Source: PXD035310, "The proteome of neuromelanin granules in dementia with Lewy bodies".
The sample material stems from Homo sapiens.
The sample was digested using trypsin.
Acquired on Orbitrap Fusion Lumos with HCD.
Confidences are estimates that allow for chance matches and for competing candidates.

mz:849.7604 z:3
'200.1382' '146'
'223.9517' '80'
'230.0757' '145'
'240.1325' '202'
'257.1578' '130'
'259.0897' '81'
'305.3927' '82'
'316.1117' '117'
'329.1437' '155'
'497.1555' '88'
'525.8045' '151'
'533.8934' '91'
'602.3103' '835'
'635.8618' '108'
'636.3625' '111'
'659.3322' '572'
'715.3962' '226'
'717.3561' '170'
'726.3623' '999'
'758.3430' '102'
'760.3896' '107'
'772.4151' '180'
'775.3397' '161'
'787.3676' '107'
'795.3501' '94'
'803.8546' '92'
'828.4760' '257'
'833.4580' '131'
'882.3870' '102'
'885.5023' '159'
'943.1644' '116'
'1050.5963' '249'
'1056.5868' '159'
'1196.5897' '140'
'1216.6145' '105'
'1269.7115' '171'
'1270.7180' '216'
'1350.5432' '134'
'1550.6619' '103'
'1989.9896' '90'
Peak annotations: 602.31 y6+, 828.48 y8+, 715.40 y7+, 240.13 b2-NH3+, 1056.59 y10+, 257.16 b2+, 316.11 int. EAD, 1216.61 b11+, 803.85 b14++
Top hit: [Carbamidomethyl]-AKPYEGSILEADC[Carbamidomethyl]DILIPAASEK - doubtful
Neutral mass: 2546.259 Da